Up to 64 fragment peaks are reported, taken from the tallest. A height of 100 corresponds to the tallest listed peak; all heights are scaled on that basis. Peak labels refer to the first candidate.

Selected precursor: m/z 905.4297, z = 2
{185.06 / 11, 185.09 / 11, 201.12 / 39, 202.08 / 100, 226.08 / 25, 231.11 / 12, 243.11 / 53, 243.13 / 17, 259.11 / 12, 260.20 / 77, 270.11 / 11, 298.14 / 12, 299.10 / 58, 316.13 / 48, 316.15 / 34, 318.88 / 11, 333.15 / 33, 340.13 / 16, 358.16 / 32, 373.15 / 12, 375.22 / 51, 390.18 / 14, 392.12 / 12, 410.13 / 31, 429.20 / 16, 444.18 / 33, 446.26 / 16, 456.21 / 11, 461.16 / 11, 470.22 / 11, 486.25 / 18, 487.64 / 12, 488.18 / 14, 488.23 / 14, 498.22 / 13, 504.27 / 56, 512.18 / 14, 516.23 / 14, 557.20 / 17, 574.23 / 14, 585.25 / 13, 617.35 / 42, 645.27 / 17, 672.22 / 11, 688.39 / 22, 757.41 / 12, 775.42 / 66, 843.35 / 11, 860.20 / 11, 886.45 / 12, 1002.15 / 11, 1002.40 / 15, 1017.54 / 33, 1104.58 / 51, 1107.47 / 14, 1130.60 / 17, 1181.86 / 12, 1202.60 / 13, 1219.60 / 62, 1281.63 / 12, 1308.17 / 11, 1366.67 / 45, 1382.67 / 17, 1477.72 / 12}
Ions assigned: [(260.20, "y2+"), (375.22, "y3+"), (504.27, "y4+"), (617.35, "y5+"), (688.39, "y6+"), (775.42, "y7+"), (1017.54, "y9+"), (1104.58, "y10+"), (1219.60, "y11+"), (1366.67, "y12+"), (202.08, "b2+"), (316.13, "b3+"), (444.18, "b4+"), (486.25, "y4-H2O+"), (757.41, "y7-H2O+"), (886.45, "y8-H2O+"), (185.06, "b2-NH3+"), (299.10, "b3-NH3+"), (574.23, "b5-NH3+"), (201.12, "int SI"), (243.11, "int NQ"), (243.13, "int IE"), (298.14, "int DSI-H2O"), (316.15, "int DSI"), (358.16, "int IED"), (390.18, "int NQF"), (429.20, "int AIED")]
Peptide: SNNQFDSIESAIEDIK, confident
Modifications: none; Calculated mass: 1808.8428 Da; Error: +1.1 ppm; Source protein: Riboflavin biosynthesis protein RibBA (ribBA, Q8KC35); Measured neutral mass: 1808.845 Da

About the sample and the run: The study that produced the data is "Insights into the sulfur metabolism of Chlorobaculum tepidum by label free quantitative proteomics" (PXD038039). The analysed material came from Chlorobaculum tepidum TLS. Experimental condition: material: whole cell lysate; time: 40 hours post incubation. The protein sample was treated with trypsin for digestion. Frag. method: HCD.